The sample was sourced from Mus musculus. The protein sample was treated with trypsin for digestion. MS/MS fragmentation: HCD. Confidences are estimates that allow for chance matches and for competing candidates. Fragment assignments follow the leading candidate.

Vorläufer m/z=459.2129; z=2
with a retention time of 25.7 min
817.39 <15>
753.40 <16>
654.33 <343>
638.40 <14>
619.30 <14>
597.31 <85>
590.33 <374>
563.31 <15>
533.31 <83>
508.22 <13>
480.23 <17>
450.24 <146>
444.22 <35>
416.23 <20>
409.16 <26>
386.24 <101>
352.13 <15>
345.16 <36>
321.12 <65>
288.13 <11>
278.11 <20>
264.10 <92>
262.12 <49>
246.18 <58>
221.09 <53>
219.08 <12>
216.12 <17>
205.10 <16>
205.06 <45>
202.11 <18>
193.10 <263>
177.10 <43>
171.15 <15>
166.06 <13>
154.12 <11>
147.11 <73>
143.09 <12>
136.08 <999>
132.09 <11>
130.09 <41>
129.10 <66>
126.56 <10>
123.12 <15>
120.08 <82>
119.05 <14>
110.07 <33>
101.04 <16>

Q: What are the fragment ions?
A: y1 (147.11) | y2 (246.18) | y4 (450.24) | y5 (597.31) | y6 (654.33) | y7 (817.39) | b1 (101.04) | b2 (264.10) | b3 (321.12) | y1-H2O (129.10) | y1-NH3 (130.09) | y4-CH4SO (386.24) | y5-CH4SO (533.31) | y6-CH4SO (590.33) | y7-CH4SO (753.40) | GF-CO internal (177.10) | YG-CO internal (193.10) | GM[Oxidation] internal (205.06) | GF internal (205.10) | YG internal (221.09) | GFG internal (262.12) | FGM[Oxidation] internal (352.13) | GFGM[Oxidation] internal (409.16) | imm. F (120.08) | imm. Y (136.08)

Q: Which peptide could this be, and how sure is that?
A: [Carbamyl]-GYGFGM[Oxidation]VK (90%)

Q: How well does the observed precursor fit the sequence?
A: 0.0 ppm, based on a calculated m/z of 459.2129.

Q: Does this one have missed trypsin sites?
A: None present.

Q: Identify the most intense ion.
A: The ion at m/z 136.08 is imm. Y, corresponding to the immonium ion of tyrosine.